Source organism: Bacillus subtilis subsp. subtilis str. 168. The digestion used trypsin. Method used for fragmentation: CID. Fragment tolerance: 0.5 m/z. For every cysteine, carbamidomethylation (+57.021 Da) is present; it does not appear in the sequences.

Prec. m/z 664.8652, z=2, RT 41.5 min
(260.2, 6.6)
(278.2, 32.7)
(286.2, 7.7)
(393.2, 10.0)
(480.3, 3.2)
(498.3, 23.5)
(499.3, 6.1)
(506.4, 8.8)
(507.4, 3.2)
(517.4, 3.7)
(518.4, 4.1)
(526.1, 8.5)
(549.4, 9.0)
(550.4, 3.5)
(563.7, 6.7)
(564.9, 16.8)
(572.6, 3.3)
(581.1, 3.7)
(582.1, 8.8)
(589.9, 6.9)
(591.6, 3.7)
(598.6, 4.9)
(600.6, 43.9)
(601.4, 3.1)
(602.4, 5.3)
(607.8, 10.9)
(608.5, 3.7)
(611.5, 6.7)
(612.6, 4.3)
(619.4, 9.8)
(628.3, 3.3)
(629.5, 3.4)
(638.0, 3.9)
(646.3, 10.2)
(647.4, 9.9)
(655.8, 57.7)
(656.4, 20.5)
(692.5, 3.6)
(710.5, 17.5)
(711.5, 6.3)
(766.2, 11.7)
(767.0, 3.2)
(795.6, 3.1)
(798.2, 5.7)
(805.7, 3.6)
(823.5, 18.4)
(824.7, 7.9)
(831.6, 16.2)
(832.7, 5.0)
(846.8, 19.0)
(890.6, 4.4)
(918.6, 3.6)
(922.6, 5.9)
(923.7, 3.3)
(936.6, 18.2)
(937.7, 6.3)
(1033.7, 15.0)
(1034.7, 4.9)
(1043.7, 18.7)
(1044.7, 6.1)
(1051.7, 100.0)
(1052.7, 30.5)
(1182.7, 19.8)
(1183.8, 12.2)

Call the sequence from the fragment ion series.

The precursor appears at m/z 664.8652 with charge 2+; its neutral mass is 1327.716 Da.

Start at 19.018 (water plus a proton) and follow the y series from the C-terminus:
y2 278.2: +259.2 = a gap that fits C(+57.02) + V, or K/Q + M (order open)
y3 393.2: +115.0 = D
y4 506.4: +113.2 = L/I
y5 619.4: +113.0 = L/I
y7 831.6: +212.2 = a gap that fits D + P, or L/I + V (order open)
y9 1043.7: +212.1 = a gap that fits D + P, or L/I + V (order open)
From the end of the y ladder to the whole peptide (MH+): 285.0 = a gap that fits E + R, or V + W (order open)

b series, N-terminal end first, starting from the mass of a proton (1.007):
b2 286.2: +285.2 = a gap that fits E + R, or V + W (order open)
b4 498.3: +212.1 = a gap that fits D + P, or L/I + V (order open)
b5 611.5: +113.2 = L/I
b6 710.5: +99.0 = V
b7 823.5: +113.0 = L/I
b8 936.6: +113.1 = L/I
b9 1051.7: +115.1 = D
b10 1182.7: +131.0 = M
From the last b ion to the whole peptide (MH+, less water): 128.0 = K/Q

Together the steps give [285.2 Da][212.1 Da]LVLLDM(K/Q), with each open stretch written as its mass. L is written for L/I.

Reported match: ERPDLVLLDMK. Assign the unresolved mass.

Gap 285.2 -> ER (285.144)
Gap 212.1 -> PD (212.080)
Calculated mass 1327.717 Da; observed 1327.716 Da.

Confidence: high
Ion assignments:
- 1051.7: b9
- 655.8: p-H2O++
- 600.6: y10++
- 278.2: y2
- 1052.7: b9 M+1
- 498.3: b4
- 1182.7: b10
- 1043.7: y9
- 823.5: b7
- 936.6: b8
- 710.5: b6
- 831.6: y7
- 1033.7: b9-H2O
- 1183.8: b10 M+1
- 393.2: y3
- 619.4: y5
- 506.4: y4
- 824.7: b7 M+1
- 286.2: b2
- 611.5: b5
- 260.2: y2-H2O
- 711.5: b6 M+1
- 937.7: b8 M+1
- 1044.7: y9 M+1
- 499.3: b4 M+1
- 602.4: y5-NH3
- 832.7: y7 M+1
- 692.5: b6-H2O
- 918.6: b8-H2O
- 507.4: y4 M+1
- 480.3: b4-H2O
- 795.6: a7